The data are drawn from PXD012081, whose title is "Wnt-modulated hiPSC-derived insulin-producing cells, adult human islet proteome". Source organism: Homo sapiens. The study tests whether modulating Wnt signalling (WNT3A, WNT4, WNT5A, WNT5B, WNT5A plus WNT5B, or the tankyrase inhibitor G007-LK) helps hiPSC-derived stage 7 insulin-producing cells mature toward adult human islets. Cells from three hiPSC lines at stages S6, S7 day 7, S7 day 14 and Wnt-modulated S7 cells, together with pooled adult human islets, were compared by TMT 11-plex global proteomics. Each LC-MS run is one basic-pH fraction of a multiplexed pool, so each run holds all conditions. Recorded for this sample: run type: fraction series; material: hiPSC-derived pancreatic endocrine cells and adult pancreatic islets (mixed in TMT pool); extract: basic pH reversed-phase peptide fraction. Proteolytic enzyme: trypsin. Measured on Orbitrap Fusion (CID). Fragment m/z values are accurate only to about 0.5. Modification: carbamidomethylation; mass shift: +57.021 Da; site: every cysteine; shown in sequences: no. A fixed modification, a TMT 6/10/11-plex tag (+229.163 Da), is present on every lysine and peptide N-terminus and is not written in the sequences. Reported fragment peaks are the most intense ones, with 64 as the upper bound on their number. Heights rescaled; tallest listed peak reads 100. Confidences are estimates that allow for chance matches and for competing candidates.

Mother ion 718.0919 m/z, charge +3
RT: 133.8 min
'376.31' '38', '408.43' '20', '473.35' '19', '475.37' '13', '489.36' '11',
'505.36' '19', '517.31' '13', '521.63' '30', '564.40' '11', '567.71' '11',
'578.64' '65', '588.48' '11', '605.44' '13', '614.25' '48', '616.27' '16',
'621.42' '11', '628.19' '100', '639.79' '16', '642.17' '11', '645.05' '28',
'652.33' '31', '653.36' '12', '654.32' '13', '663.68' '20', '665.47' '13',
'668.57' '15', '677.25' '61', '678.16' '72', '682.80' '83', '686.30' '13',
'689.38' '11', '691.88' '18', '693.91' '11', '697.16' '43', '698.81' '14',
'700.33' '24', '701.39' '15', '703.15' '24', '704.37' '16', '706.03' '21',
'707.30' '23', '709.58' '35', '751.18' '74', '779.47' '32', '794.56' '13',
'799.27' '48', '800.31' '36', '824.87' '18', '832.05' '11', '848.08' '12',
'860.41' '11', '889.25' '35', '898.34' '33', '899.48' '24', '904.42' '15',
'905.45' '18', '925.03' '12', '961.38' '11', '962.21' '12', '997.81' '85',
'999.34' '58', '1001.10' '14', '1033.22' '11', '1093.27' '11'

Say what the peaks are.
376.31 (y1), 505.36 (y2), 652.33 (y3), 799.27 (y4), 898.34 (y5), 848.08 (y10++), 904.42 (y11++), 408.43 (b3++), 521.63 (b5++), 578.64 (b6++), 628.19 (b7++), 677.25 (b8++), 751.18 (b9++), 889.25 (b11++), 653.36 (y3 13C), 899.48 (y5 13C)

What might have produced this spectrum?
DLKPENVVFFEK (prob. 0.99)

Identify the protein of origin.
SNF-related serine/threonine-protein kinase (SNRK, Q9NRH2), residues 139 to 150.